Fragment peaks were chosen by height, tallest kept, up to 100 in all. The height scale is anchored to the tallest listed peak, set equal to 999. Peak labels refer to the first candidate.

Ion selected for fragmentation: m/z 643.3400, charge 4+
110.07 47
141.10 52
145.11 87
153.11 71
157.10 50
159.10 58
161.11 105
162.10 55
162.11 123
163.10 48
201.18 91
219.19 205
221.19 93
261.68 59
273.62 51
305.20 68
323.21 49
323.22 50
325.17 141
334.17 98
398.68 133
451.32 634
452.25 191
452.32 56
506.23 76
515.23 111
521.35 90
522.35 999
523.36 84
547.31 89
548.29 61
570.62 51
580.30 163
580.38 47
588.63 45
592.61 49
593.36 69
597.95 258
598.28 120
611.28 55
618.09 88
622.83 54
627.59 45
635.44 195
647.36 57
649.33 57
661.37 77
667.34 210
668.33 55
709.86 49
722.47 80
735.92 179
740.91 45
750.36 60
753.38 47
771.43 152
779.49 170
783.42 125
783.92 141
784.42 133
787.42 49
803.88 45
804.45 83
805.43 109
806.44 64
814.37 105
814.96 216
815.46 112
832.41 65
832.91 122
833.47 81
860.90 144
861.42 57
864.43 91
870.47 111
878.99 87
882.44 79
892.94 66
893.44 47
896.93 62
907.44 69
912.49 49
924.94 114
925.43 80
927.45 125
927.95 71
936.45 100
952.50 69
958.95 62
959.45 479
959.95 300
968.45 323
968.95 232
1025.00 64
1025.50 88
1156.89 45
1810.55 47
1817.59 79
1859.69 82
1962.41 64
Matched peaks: 261.68 [y2++]; 451.32 [y1]; 452.25 [y1 iso1]; 521.35 [b2-H2O]; 522.35 [y2]; 523.36 [y2 iso1]; 580.30 [b7++]; 635.44 [y3]; 722.47 [y4]; 779.49 [y5]; 783.42 [b4]; 814.96 [y10++]; 924.94 [b11++]; 925.43 [b5-H2O]; 952.50 [y12++]; 959.45 [b12-H2O++]; 968.45 [b12++]; 1025.50 [b13++]
Likeliest peptide: [iTRAQ8plex]-AYEDC[Carbamidomethyl]ESTVK[iTRAQ8plex]GSP[Oxidation]AK[iTRAQ8plex]
Confidence: 99%
Could also be: -
Modified residues: an iTRAQ 8-plex tag on the N-terminus, carbamidomethylation on C5, an iTRAQ 8-plex tag on K10, oxidation on P13 and an iTRAQ 8-plex tag on K15
Formula: C89[13C]21H180N27[15N]3O37S
Calculated monoisotopic mass: 2569.3462 Da
Mass error: -5.9 ppm
Intensity explained: 37%
Bonds covered: 9 of 14
Order taken from the database: A1-E3, E6-S7, T8-K10

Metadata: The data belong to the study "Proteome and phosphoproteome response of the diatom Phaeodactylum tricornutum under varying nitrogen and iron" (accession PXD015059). Source organism: Phaeodactylum tricornutum. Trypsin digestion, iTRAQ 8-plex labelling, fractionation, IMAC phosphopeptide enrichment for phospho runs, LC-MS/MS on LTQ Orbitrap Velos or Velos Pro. Conditions of this sample: material: cells; fraction: fraction 1. Measured on LTQ Orbitrap Velos. Fragments were measured at unit resolution, so match them within 0.5 m/z.